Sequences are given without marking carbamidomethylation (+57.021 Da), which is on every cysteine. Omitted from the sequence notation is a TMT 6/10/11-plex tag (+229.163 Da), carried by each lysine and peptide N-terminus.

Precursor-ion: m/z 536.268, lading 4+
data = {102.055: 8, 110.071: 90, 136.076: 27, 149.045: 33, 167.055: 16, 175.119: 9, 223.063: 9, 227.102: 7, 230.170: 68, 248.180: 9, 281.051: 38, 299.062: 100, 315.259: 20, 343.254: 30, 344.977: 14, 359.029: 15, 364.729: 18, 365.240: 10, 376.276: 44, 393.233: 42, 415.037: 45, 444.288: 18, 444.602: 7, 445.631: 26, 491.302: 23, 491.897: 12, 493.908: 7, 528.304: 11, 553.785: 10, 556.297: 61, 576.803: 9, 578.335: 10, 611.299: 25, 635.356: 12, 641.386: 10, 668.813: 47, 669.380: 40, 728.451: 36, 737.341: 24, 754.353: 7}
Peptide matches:
1. YYLHDDREGEGSDK [0.99]
Mods: only the fixed ones | Explained intensity: 55% | Bonds covered: 10 of 13 | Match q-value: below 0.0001 | Protein: Thyroid hormone receptor-associated protein 3 (Thrap3, Q5M7V8) | Location: 876-889 | Observed mass: 2141.043 Da
Annotation:
Imm-E	102.055
Imm-H	110.071
Imm-Y	136.076
tag ion	230.170
a1	365.240
y1	376.276
b1	393.233
y2	491.302
y11^3	491.897
a2	528.304
y8^2	553.785
b2	556.297
y3	578.335
y9^2	611.299
y4	635.356
a3	641.386
y10^2	668.813
b3	669.380
y11^2	737.341
b10^2	754.353

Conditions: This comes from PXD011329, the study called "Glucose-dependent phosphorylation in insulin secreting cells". The sample was obtained from Rattus norvegicus. The sample: strain: INS-1E; material: cell lysate; medium: Krebs-Ringer bicarbonate HEPES buffer; multiplexed conditions: high glucose 16.7 mM and low glucose 2.5 mM at 5, 30 and 60 min. Protein digestion was performed with trypsin. Acquisition was done on LTQ Orbitrap Elite.